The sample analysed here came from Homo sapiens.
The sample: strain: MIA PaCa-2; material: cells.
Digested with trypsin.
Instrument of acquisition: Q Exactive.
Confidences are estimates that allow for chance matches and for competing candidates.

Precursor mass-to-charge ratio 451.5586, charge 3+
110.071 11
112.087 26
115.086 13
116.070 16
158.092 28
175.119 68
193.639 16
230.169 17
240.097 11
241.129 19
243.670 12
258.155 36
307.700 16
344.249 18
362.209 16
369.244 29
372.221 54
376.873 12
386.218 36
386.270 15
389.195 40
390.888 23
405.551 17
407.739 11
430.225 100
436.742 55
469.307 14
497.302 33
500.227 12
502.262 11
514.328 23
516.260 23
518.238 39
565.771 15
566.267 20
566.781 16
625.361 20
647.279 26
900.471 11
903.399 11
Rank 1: (tmt)-RQQEEMM(ox)R
Estimated confidence: 70%
Close rivals: (tmt)-RQQEEM(ox)MR (confidence 25%)
These differ only in where the modification sits.
Protein match: Non-POU domain-containing octamer-binding protein (NONO, Q15233)
Peak annotations (best match):
175.119 y1
386.270 b1
193.639 b1++
514.328 b2
386.218 b4++
900.471 b5
516.260 b6++
158.092 y1-NH3
258.155 y2-CH4SO
389.195 y3-CH4SO
518.238 y4-CH4SO
647.279 y5-CH4SO
903.399 y7-CH4SO
497.302 b2-NH3
625.361 b3-NH3
430.225 prec-CH4SO+++
112.087 immonium R-NH3
230.169 whole tag